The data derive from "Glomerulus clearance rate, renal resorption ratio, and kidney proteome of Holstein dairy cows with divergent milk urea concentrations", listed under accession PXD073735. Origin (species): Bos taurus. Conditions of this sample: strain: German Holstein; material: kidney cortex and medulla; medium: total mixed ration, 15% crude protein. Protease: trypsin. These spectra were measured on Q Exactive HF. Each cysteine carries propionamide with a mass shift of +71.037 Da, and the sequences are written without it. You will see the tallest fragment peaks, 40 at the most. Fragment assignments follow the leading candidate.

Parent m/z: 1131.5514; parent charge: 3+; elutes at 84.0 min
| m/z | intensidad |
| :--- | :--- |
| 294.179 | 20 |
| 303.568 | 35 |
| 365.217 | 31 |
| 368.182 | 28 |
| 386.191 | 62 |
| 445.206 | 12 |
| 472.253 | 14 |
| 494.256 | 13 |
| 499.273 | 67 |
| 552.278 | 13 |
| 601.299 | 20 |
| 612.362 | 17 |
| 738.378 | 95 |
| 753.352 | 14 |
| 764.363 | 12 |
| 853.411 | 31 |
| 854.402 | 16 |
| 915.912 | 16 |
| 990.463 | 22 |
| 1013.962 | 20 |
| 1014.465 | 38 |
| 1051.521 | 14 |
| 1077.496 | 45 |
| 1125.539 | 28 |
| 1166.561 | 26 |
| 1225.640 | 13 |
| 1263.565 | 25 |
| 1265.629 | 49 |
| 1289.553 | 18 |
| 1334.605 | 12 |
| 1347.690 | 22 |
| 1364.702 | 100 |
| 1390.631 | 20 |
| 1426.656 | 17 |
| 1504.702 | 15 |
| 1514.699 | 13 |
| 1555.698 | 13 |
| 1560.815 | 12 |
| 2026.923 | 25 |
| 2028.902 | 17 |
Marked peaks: 294.179 [y2], 365.217 [y3], 445.206 [int PFEA], 472.253 [int PVFQ], 494.256 [y4], 601.299 [int PVFQE], 738.378 [y6], 764.363 [int PVFQEY], 853.411 [y7], 915.912 [y14^2+], 990.463 [y8], 1013.962 [y16^2+], 1014.465 [y16^2+ M+1], 1077.496 [y9], 1125.539 [p-H2O^3+], 1263.565 [y10], 1390.631 [y23^2+], 1426.656 [y11], 1514.699 [b26^2+], 1555.698 [y12], 2026.923 [y16]
What it could be: {"LSSVLLN[Deamidated]SHTDVVPVFQEYWSHDPFEAFK": "80%"}
Neutral mass: 3391.632 Da